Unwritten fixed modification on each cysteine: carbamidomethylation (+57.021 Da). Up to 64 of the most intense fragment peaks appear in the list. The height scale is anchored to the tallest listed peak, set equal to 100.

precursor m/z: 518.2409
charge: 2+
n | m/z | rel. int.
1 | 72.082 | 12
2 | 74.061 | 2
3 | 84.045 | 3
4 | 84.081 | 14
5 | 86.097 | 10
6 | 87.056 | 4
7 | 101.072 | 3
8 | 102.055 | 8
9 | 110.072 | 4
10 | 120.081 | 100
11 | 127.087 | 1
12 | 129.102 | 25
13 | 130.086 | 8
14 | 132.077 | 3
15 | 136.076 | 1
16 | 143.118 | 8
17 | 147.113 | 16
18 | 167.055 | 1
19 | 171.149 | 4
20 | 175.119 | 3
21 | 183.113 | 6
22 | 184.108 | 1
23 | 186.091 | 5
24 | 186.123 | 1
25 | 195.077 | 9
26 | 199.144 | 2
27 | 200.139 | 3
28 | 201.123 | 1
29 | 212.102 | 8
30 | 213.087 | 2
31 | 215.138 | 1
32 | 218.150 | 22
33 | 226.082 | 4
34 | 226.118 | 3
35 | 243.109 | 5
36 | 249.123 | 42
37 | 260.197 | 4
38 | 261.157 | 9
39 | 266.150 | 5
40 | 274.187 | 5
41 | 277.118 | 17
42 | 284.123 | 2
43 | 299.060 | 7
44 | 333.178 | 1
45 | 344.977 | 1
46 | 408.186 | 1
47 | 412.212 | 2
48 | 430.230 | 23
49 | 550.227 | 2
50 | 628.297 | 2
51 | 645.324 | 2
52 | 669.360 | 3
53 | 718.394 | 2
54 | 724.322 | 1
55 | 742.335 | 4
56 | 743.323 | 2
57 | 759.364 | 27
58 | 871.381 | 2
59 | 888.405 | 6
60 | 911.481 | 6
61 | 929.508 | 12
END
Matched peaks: 147.113 = y1, 218.150 = y2, 333.178 = y3, 430.230 = y4, 645.324 = y6, 759.364 = y7, 888.405 = y8, 277.118 = b2, 129.102 = y1-H2O, 130.086 = y1-NH3, 200.139 = y2-H2O, 201.123 = y2-NH3, 628.297 = y6-NH3, 742.335 = y7-NH3, 871.381 = y8-NH3, 249.123 = a2, 213.087 = int PD, 243.109 = int NQ, 284.123 = int PDA, 84.045 = E-H2O immonium, 84.081 = K-NH3 immonium, 87.056 = N immonium, 101.072 = Q immonium, 102.055 = E immonium, 120.081 = F immonium
Peptide: FENQSPDAK (0.99)
Modifications: none | Chemical formula: C44H66N12O17 | Monoisotopic mass: 1034.4669 Da | Precursor error: +0.3 ppm | Explained intensity: 69% | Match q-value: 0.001 | Protein match: Chromogranin-A (Chga, P26339) | Location: 128-136 | Species: Mus musculus

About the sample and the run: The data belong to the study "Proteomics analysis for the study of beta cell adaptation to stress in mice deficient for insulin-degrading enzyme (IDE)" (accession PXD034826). Sample species: Mus musculus. The peptides result from digestion with trypsin. MS/MS acquired on timsTOF. Where isotope peaks gave a fragment's charge, it was converted to its singly charged m/z.